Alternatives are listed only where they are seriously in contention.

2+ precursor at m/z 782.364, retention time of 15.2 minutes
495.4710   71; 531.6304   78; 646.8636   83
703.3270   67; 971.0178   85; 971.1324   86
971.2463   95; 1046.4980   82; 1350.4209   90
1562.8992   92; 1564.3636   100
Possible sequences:
1. MEEKEITPEQDSK: 0.60
Peak identities: y6 at 703.33 | y9 at 1046.50

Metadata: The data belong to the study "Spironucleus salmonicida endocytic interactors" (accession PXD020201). The sample material stems from Spironucleus salmonicida. Recorded for this sample: extract: native anti-HA co-immunoprecipitation eluate. Enzyme: trypsin. Which instrument? Orbitrap Fusion Lumos.